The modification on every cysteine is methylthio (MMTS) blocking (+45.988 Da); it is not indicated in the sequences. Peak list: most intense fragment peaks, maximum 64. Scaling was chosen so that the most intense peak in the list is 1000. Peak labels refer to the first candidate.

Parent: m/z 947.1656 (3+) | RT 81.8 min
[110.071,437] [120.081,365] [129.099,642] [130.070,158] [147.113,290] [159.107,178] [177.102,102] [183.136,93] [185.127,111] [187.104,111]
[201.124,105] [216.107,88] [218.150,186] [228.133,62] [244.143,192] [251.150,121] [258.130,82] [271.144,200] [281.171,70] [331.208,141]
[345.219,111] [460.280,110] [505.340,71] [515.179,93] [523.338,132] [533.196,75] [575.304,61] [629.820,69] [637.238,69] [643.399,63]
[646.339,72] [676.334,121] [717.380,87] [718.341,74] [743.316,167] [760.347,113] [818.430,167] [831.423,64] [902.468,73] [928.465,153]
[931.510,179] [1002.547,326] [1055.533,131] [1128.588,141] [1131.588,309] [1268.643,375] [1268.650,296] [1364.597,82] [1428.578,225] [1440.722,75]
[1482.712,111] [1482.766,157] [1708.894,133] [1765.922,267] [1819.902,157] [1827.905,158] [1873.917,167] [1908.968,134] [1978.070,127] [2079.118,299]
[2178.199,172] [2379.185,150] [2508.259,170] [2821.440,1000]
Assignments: y1 +K (147.113) | y2 +A (218.150) | y4 +EL (460.280) | y5 +D (575.304) | y6 +A (646.339) | y7 +A (717.380) | y8 +T (818.430) | y9 +L (931.510) | y10 +A (1002.547) | y11 +E (1131.588) | y12 +H (1268.650) | y14 +TL (1482.766) | b7 (760.347) | b13²⁺ (629.820) | b17 (1708.894) | b19 +EA (1908.968) | y2-NH3 (201.124) | b5-H2O (515.179) | b7-NH3 (743.316) | b10-H2O (1055.533) | b15-H2O (1440.722) | b18-H2O (1819.902) | internal AGV (228.133) | Imm-H (110.071)
Assignment: QSDSDKVTVIGAGVTLHEALTAADELAK (0.99)
Modifications: none | Formula: C121H203N33O45 | Calculated monoisotopic mass: 2838.4611 Da | Matched intensity: 36% | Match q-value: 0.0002 | Neutral mass: 2838.475 Da

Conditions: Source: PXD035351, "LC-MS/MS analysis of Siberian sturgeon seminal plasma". This one is from Acipenser baerii. Sample conditions: material: seminal plasma; treatment: LH-RH injection. The proteins were cleaved with trypsin. Tandem mass spectra were obtained on Orbitrap Exploris 480.